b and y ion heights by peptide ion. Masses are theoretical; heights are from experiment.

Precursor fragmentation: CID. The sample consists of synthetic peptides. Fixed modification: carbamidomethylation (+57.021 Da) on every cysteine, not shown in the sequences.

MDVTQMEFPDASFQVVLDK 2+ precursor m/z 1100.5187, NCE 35
1218.636:100% y11+
1365.705:35% y12+
982.401:34% b8+
1494.747:15% y13+
835.332:14% b7+
935.520:10% y8+
1627.677:10% b14+
474.292:7% y4+
848.488:7% y7+
1625.788:7% y14+
375.224:6% y3+
575.249:6% b5+
706.290:6% b6+
573.361:4% y5+
1006.557:4% y9+
1121.584:4% y10+
1265.518:4% b11+
701.419:3% y6+
877.427:3% y15++
1726.745:3% b15+
1825.813:3% b16+

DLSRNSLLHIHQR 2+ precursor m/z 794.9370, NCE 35
737.423:100% y12++
786.410:71% b7+
690.379:10% y5+
1117.623:8% y9+
553.320:7% y4+
680.881:7% y11++
707.881:7% b12++
1036.553:7% b9+
1149.637:7% b10+
1414.755:7% b12+
440.236:6% y3+
899.495:6% b8+
1003.580:5% y8+
472.251:4% b4+
586.294:4% b5+
637.365:4% y10++
673.326:4% b6+
803.464:4% y6+
303.178:3% y2+
518.780:3% b9++
559.315:3% y9++
643.852:3% b11++
916.548:3% y7+
575.322:2% b10++
1286.696:2% b11+
450.251:1% b8++

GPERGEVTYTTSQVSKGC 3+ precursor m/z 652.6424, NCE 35
860.929:100% b16++
889.439:38% b17++
451.197:32% y4+
753.365:28% b14++
703.831:27% b13++
796.881:26% b15++
550.265:23% y5+
364.165:13% y3+
236.070:11% y2+
596.286:11% b11++
765.356:10% y7+
545.762:8% b10++
639.802:8% b12++
678.324:7% y6+
433.705:5% y8++
866.404:5% y8+
626.289:4% b6+
1090.516:4% b10+
383.182:3% y7++
484.229:3% y9++
616.285:3% y11++
725.358:3% b7+
826.405:3% b8+
967.451:3% y9+
989.469:3% b9+
495.238:2% b9++
565.761:2% y10++
1191.564:2% b11+
284.124:1% b3+
730.340:1% y13++